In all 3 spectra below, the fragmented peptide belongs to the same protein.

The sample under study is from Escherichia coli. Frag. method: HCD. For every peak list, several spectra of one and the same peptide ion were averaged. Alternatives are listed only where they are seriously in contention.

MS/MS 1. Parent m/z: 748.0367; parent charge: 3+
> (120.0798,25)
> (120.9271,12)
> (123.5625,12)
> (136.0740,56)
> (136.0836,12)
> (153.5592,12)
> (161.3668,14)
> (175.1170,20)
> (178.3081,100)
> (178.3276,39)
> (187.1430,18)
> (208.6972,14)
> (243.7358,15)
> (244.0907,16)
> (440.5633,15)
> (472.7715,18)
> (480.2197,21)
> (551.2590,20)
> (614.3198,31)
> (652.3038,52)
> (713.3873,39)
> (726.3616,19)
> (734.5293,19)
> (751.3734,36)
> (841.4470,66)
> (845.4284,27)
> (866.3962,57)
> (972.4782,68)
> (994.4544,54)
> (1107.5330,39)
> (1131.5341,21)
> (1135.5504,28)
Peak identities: y1 at 175.1170; y4 at 480.2197; y5 at 551.2590; y6 at 652.3038; y7 at 751.3734; y8 at 866.3962; y9 at 994.4544; y10 at 1107.5330; b6 at 614.3198; b7 at 713.3873; b8 at 841.4470; b9 at 972.4782; b10 at 1135.5504; internal QD at 244.0907; imm(Y) at 136.0740
Candidate sequences:
- REGATVVQMYLQDVTASMSR (secure)

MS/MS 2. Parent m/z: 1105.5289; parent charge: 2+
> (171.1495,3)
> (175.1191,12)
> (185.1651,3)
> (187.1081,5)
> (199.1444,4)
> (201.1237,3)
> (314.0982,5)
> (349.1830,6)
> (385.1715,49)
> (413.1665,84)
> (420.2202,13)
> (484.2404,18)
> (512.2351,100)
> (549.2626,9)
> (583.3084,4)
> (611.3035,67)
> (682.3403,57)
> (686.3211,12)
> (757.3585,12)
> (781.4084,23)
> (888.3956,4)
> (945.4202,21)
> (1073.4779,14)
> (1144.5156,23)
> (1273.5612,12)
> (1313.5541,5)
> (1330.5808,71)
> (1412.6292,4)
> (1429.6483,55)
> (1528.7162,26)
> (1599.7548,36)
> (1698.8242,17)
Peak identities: y1 at 175.1191; y3 at 349.1830; y4 at 420.2202; y5 at 549.2626; y6 at 686.3211; y7 at 757.3585; y8 at 888.3956; y9 at 945.4202; y10 at 1073.4779; y11 at 1144.5156; y12 at 1273.5612; y13 at 1330.5808; y14 at 1429.6483; y15 at 1528.7162; y16 at 1599.7548; y17 at 1698.8242; b3 at 314.0982; b4 at 413.1665; b5 at 512.2351; b6 at 611.3035; b7 at 682.3403; b8 at 781.4084; y13-NH3 at 1313.5541; y14-NH3 at 1412.6292; a4 at 385.1715; a5 at 484.2404; a6 at 583.3084; internal VV-CO at 171.1495; internal VV at 199.1444
Candidate sequences:
- Q(pyro)SDVVVAVVGEAQGMAHEASSR (secure)

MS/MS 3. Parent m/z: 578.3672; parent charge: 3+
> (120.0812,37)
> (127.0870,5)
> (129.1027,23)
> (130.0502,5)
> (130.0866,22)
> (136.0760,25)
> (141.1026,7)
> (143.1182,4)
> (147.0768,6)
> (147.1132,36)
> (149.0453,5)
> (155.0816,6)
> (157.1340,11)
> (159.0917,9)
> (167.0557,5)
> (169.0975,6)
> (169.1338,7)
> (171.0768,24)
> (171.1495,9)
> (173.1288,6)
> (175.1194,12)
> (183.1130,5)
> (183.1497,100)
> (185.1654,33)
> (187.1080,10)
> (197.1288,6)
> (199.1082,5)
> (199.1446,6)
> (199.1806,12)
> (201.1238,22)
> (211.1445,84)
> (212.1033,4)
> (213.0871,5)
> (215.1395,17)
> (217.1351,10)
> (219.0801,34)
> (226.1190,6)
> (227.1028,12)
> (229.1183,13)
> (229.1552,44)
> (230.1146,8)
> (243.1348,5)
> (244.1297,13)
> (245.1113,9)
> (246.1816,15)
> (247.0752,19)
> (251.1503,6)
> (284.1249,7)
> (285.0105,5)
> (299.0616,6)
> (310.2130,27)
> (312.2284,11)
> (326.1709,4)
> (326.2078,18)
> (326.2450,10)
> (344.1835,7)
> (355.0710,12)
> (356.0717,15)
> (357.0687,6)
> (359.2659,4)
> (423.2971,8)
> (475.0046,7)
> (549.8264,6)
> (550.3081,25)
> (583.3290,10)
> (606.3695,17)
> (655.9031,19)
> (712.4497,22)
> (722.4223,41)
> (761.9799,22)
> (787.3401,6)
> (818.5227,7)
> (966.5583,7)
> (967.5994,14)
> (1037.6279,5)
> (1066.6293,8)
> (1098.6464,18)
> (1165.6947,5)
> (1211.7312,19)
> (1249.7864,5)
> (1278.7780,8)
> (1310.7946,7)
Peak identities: y1 at 147.1132; y2 at 246.1816; y3 at 359.2659; y9 at 967.5994; y10 at 1098.6464; y10^2 at 549.8264; y11 at 1211.7312; y11^2 at 606.3695; y12 at 1310.7946; y12^2 at 655.9031; y13^2 at 712.4497; y14^2 at 761.9799; y15^2 at 818.5227; b2 at 211.1445; b3 at 310.2130; b4 at 423.2971; y1-H2O at 129.1027; y1-NH3 at 130.0866; y2-NH3 at 229.1552; a2 at 183.1497; internal VLV at 312.2284; internal LVL at 326.2450
Candidate sequences:
- PLVLVLMNGRPLALVK (secure)

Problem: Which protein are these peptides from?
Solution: Periplasmic beta-glucosidase (bglX, P33363).

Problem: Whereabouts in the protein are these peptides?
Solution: QSDVVVAVVGEAQGMAHEASSR (501-522), PLVLVLMNGRPLALVK (544-559), REGATVVQMYLQDVTASMSR (681-700).

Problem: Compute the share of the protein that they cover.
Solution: In residues: 58 of 765, or 8%.